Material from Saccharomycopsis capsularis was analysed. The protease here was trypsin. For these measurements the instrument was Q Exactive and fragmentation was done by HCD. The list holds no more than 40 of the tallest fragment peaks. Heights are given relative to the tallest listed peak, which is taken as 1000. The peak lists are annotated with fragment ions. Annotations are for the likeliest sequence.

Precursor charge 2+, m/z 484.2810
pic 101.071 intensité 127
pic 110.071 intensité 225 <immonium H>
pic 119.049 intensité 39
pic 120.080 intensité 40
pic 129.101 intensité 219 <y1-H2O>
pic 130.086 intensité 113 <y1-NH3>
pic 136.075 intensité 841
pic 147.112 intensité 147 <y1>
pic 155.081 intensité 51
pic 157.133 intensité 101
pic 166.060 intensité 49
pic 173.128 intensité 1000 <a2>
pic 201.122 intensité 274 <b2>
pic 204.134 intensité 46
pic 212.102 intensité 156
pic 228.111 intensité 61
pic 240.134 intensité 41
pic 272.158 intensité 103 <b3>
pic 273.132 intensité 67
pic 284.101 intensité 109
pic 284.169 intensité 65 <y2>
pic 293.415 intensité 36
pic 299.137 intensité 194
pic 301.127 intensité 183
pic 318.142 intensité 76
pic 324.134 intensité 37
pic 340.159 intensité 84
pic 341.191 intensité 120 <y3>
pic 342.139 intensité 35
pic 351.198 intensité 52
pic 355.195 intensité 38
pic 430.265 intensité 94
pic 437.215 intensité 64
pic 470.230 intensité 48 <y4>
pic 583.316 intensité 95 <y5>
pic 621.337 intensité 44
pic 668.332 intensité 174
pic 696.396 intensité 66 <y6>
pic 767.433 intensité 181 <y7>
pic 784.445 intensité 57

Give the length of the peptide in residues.
A total of 9 residues.

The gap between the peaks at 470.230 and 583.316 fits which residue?
The residue matching the gap of 113.086 is leucine or isoleucine (L/I), residue mass 113.084.

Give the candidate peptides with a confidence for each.
1) TVAILEGHK [99%]

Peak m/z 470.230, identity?
m/z 470.230 = y4; the last 4 residues (EGHK), charge 1+.

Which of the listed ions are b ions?
b2 and b3.